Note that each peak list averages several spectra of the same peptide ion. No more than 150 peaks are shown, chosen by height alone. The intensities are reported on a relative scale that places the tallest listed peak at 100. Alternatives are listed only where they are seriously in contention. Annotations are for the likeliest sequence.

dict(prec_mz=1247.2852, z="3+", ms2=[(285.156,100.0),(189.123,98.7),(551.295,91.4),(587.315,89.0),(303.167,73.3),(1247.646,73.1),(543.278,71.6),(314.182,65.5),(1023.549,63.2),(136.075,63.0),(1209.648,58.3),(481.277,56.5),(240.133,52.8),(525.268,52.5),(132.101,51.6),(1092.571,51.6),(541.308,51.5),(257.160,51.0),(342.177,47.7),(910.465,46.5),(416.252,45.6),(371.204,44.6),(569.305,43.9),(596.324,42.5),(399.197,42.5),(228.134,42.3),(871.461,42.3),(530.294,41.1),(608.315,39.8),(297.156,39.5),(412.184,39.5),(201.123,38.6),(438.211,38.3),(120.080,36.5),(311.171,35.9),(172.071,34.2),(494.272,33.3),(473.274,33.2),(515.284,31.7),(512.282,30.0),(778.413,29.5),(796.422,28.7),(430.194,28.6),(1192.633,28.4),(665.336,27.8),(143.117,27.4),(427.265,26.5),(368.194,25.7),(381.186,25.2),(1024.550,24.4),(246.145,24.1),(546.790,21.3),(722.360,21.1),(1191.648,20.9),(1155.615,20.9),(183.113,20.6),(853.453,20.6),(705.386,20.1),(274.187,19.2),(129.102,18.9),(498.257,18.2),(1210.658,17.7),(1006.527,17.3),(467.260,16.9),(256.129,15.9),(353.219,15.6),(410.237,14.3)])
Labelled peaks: 132.10 = y1 +L, 189.12 = y2 +G, 246.15 = y3 +G, 303.17 = y4 +G, 416.25 = y5 +L, 473.27 = y6 +G, 530.29 = y7 +G, 587.32 = y8 +G, 871.46 = y12, 1155.62 = y16, 201.12 = b2 +LS, 543.28 = b6, 796.42 = b9 +GPV, 910.47 = b10 +N, 1023.55 = b11 +I, 1209.65 = b13 +SV, 228.13 = y3-H2O, 285.16 = y4-H2O, 183.11 = b2-H2O, 240.13 = b3-H2O, 525.27 = b6-H2O, 778.41 = b9-H2O, 1006.53 = b11-NH3, 1092.57 = b12-H2O, 1191.65 = b13-H2O, 1192.63 = b13-NH3, 515.28 = a6, 172.07 = int. GGG, 311.17 = int. PVN, 353.22 = int. VGPV, 368.19 = int. GPVN, 136.08 = imm Y, 1024.55 = b11 isotope, 1210.66 = b13 isotope
Rank 1: LSGEGVGPVNISVVTSSVSSGYGSGSGYGGGLGGGLGGGLGGGL, probability 90%
PTMs: none
Elemental formula: C159H255N45O59
Intensity explained: 56%
Backbone bonds with an ion: 16 of 43
Organism: Homo sapiens
Residues the ladder does not order: L1-S2, G3-V6, G7-V9, S12-V13, V14-Y28, G29-L32, G33-L36

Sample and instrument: Sample from Homo sapiens. The technique used to fragment the peptides was HCD.